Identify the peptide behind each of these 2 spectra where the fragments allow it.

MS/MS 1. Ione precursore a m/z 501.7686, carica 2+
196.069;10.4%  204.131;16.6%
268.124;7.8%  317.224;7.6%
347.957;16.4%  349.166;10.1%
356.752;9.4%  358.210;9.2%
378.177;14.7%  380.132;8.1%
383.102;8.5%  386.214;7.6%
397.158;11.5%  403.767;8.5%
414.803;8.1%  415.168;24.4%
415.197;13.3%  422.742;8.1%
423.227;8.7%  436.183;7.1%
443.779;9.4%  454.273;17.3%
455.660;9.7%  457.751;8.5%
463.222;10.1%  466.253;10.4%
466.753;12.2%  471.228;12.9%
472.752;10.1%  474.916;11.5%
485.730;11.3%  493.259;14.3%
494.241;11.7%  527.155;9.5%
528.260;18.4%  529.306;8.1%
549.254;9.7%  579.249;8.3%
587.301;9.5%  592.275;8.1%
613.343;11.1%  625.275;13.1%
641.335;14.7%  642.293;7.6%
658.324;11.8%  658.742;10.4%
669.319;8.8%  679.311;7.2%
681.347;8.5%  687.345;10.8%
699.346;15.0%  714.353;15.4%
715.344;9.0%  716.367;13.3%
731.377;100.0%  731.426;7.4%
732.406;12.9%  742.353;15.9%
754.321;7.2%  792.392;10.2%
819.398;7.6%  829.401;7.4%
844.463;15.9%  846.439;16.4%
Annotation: 204.131 y2, 317.224 y3, 415.168 int NYH, 422.742 y7 2+, 454.273 y4, 466.253 y8 2+, 466.753 y8 2+ isotope, 493.259 p-NH3 2+, 549.254 b5, 714.353 y6-NH3, 731.377 y6, 844.463 y7
Peptide: ASINYHIGK
Estimated probability: 50%
Lower-ranked matches: ASLNYHIGK [50%]
The I/L forms fit the peaks equally well.
Observed mass: 1001.523 Da

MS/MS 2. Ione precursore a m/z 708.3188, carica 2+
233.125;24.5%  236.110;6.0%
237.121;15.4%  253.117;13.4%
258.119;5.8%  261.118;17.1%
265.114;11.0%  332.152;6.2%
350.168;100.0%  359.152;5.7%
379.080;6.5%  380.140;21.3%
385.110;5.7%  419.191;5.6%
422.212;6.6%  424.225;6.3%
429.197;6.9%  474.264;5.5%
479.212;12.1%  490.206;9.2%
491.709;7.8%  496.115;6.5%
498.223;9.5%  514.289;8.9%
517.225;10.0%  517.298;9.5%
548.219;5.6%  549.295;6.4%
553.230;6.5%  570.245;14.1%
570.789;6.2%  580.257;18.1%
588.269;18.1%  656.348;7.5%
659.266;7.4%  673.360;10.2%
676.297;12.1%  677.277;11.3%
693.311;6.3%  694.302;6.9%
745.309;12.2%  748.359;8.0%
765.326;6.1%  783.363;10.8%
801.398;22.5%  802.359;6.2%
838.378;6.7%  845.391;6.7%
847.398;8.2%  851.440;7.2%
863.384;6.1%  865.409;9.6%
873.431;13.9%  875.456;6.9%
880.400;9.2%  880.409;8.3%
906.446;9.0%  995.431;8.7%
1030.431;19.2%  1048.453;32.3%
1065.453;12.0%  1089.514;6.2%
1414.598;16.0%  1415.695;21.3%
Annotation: 237.121 a2, 253.117 y2, 265.114 b2, 350.168 y3, 380.140 b3, 479.212 b4, 580.257 b5, 676.297 b6-H2O, 677.277 b6-NH3, 694.302 b6, 863.384 b8-NH3, 880.409 b8, 995.431 b9, 1048.453 b10-H2O
Peptide: TYDVTNSVDAPYA
Estimated probability: 99%
Mods: none; Observed mass: 1414.623 Da

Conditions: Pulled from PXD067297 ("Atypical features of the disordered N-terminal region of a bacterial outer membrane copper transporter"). The sample comes from Caulobacter vibrioides NA1000. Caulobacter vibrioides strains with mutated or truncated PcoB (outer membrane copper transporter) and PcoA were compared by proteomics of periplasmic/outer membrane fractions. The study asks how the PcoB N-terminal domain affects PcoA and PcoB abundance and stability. Sample details: strain: NA1000; medium: PYE. Proteins were digested with trypsin. Instrument of acquisition: timsTOF Pro.